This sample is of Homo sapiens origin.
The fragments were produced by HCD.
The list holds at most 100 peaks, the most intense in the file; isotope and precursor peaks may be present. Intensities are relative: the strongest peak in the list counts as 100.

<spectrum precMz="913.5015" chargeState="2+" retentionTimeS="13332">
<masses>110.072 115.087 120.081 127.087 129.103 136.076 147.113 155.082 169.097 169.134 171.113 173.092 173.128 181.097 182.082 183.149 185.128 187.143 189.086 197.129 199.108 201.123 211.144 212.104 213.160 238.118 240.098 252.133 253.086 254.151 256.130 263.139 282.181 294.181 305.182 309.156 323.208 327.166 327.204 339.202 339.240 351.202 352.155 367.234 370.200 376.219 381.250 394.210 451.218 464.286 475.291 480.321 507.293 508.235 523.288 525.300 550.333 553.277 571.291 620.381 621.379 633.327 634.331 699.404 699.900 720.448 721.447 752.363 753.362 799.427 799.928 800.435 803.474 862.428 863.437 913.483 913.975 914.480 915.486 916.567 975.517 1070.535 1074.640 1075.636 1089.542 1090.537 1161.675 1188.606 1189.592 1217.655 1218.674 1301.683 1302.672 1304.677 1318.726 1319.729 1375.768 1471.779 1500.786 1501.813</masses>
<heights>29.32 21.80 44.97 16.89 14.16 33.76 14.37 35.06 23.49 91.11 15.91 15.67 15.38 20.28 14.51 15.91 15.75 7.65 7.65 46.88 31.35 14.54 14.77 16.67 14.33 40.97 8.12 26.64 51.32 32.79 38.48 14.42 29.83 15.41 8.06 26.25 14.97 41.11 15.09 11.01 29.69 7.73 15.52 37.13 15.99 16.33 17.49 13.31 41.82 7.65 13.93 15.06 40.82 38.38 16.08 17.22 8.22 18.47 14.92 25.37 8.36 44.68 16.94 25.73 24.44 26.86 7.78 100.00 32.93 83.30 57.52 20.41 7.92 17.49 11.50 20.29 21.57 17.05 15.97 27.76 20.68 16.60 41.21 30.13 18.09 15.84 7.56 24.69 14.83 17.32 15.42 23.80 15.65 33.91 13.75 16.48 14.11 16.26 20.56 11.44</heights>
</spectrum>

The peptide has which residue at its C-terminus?
Y (tyrosine).

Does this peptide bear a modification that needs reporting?
No, none.

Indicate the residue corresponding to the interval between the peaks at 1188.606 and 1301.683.
Observed difference: 113.077. Matching residue: leucine or isoleucine (L/I). Residue mass: 113.084.

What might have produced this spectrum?
#1 GTPVGLIVSHLPFGPTAY 98%

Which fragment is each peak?
110.072 is imm. H, 120.081 is imm. F, 136.076 is imm. Y, 182.082 is y1, 238.118 is b3-H2O, 254.151 is PVG internal, 256.130 is b3, 327.166 is GPTA internal, 367.234 is PVGL internal, 394.210 is b5-H2O, 451.218 is y4, 507.293 is b6-H2O, 508.235 is y5, 525.300 is b6, 620.381 is b7-H2O, 621.379 is b7-H2O isotope, 752.363 is y7, 753.362 is y7 isotope, 1074.640 is b11, 1075.636 is b11 isotope, 1089.542 is y10, 1090.537 is y10 isotope, 1188.606 is y11, 1301.683 is y12, 1318.726 is b13, 1319.729 is b13 isotope, 1375.768 is b14, 1471.779 is y14

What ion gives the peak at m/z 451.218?
The peak at m/z 451.218 belongs to y4, i.e. the last 4 residues (PTAY), charge 1+.

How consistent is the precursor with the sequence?
The theoretical value, m/z 913.4960, yields a relative error of +6.0 ppm.

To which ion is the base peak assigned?
m/z 752.363 corresponds to y7, i.e. the last 7 residues (PFGPTAY), charge 1+.